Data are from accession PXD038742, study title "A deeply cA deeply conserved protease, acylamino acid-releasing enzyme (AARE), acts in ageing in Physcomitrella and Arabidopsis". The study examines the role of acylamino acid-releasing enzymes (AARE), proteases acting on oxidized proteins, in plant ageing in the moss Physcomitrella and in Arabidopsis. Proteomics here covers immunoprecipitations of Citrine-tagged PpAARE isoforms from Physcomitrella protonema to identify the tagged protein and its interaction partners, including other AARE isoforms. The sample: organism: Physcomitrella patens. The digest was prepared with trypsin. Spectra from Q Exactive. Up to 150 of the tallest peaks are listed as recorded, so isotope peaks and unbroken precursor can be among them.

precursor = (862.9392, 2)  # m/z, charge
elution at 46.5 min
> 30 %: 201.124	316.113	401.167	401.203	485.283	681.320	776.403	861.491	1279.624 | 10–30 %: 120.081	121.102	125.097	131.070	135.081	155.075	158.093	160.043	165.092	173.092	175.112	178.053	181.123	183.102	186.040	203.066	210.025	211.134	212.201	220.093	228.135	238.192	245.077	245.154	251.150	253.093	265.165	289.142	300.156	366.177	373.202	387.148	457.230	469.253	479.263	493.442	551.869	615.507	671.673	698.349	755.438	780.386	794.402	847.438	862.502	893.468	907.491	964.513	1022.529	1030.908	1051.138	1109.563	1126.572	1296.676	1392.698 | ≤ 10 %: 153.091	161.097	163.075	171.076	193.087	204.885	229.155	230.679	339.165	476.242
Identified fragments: y2 +NS (220.093), y6 (698.349), y10 (1126.572), y12 +AV (1296.676), b3 +AED (316.113), b12 (1279.624), b13 +I (1392.698), y2-NH3 (203.066), y6-NH3 (681.320), y7-NH3 (794.402), y8-NH3 (907.491), a2 (173.092), int DIA (300.156), int IHD (366.177), int DIIH (479.263)
Proposed peptide: AEDIAVSDIIHDIINS
Match confidence: 90%
Modifications: none; Molecular formula: C74H121N19O28; Calculated monoisotopic mass: 1723.8628 Da; Matched intensity: 28%; Backbone bonds with an ion: 7 of 15; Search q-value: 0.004; Source protein: Coatomer subunit gamma (LOC112278407, A9TP01); Protein positions: 877-892; Order taken from the database: A1-D3, A5-V6, S7-I10, H11-D12, N15-S16